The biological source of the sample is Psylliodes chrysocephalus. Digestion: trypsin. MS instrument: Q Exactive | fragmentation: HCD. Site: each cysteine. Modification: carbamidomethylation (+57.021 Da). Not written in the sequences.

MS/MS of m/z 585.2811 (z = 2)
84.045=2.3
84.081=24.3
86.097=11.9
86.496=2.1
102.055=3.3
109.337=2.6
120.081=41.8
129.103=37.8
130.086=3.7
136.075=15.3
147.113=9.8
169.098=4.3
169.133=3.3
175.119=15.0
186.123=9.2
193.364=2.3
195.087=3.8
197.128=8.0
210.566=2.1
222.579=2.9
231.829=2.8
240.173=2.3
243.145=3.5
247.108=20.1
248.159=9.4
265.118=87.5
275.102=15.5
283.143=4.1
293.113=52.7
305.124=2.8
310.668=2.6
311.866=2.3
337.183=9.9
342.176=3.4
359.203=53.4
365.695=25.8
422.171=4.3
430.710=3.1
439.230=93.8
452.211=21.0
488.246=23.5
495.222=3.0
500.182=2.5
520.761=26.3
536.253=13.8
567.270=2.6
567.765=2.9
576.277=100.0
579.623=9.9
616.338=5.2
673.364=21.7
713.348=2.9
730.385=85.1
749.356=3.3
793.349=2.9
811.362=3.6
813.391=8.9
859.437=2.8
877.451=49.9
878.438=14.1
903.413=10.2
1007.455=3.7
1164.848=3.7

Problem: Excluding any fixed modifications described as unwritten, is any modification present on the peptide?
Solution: None to report.

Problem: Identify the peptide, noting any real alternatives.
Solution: EYFGGKEPSR
ID confidence: 99%

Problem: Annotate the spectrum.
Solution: 84.045: Imm-E-H2O; 84.081: Imm-K-NH3; 102.055: a1; 120.081: Imm-F; 136.075: Imm-Y; 175.119: y1; 186.123: int GK; 243.145: int GGK; 265.118: a2; 275.102: b2-H2O; 293.113: b2; 337.183: y6^2; 342.176: y3-NH3; 359.203: y3; 365.695: y7^2; 422.171: b3-H2O; 439.230: y8^2; 488.246: y4; 520.761: y9^2; 576.277: precursor-H2O^2; 616.338: y5; 673.364: y6; 730.385: y7; 793.349: b7-H2O; 811.362: b7; 859.437: y8-H2O; 877.451: y8

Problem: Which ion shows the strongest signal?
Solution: The peak at m/z 576.277 is precursor-H2O^2: the whole peptide after loss of water.